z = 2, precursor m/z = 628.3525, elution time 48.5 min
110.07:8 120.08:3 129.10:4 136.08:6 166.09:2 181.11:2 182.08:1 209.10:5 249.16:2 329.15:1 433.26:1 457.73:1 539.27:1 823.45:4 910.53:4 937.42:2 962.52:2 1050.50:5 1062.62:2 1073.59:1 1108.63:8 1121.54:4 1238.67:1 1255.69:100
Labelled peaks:
m/z 1255.69: p
m/z 136.08: Y immonium
m/z 910.53: b7-NH3
m/z 823.45: y6
m/z 120.08: F immonium
m/z 249.16: a2
m/z 962.52: y7-NH3
m/z 166.09: y1
m/z 329.15: y2
m/z 433.26: b3
m/z 1073.59: b8-NH3
Peptide matches:
1. YIRPRIQYF 90%
PTMs: none
Elemental formula: C61H90N16O13
Calculated mass: 1254.6873 Da
Cleavages seen: 3 of 8
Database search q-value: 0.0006
Taxon: Homo sapiens
Neutral mass: 1254.690 Da
Stretches of unproven order: Y1-R3, P4-Q7

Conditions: Organisms in this study: Homo sapiens and Human immunodeficiency virus 1. Experimental condition: strain: CD4.221-C*12:02; material: B lymphoblastoid cells; treatment: HIV-1 NL4-3 PolV472A infection; genotype: virus Pol V472A mutant; time: 3 days post infection; extract: HLA class I peptides (W6/32 immunoprecipitation); fraction: odd fraction pool. The analysis was done without digesting the sample with a protease. Instrument: Q Exactive HF.